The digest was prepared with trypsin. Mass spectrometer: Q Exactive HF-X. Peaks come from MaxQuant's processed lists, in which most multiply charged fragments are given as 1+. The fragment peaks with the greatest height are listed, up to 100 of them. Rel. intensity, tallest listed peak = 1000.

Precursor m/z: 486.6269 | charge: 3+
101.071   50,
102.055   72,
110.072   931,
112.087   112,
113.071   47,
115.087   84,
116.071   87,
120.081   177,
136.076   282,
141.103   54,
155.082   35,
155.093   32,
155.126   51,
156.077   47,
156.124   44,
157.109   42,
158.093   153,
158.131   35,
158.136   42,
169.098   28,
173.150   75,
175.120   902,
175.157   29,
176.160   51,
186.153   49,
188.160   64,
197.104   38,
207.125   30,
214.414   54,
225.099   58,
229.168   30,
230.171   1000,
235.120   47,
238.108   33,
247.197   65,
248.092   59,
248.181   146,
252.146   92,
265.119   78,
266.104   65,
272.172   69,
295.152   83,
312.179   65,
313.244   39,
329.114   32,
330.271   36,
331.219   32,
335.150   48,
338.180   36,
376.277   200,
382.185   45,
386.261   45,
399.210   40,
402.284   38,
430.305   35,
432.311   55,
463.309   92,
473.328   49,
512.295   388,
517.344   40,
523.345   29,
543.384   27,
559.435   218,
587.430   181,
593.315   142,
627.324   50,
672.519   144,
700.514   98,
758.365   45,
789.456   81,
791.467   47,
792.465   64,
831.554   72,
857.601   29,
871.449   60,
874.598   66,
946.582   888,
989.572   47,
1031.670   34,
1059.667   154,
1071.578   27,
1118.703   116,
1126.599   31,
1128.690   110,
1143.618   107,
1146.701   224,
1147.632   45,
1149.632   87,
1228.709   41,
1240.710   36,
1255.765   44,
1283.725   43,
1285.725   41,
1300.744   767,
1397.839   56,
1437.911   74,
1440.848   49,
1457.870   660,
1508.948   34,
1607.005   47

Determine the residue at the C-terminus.
The residue is arginine (R).

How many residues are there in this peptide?
Peptide length = 8 residues.

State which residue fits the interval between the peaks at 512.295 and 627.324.
With a residue mass of 115.027, aspartate (D) matches the gap of 115.029.

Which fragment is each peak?
175.120: y1 +R
312.179: y2 +H
399.210: y3 +S
512.295: y4 +L
627.324: y5 +D
758.365: y6 +M
871.449: y7 +L
587.430: b1 +(tmt)-K(tmt)
700.514: b2 +L
831.554: b3 +M
946.582: b4 +D
1059.667: b5 +L
1146.701: b6 +S
157.109: y1-H2O
158.093: y1-NH3
295.152: y2-NH3
382.185: y3-NH3
1128.690: b6-H2O
559.435: a1
672.519: a2
1031.670: a5
1118.703: a6
1457.870: precursor
197.104: internal-SH-CO
225.099: internal-SH
110.072: immonium H
112.087: immonium R-NH3
230.171: cleaved tag

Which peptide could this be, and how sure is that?
(tmt)-K(tmt)LMDLSHR (confidence 0.99)

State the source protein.
Nucleoporin p54 (NUP54, Q7Z3B4), residues 378 to 385.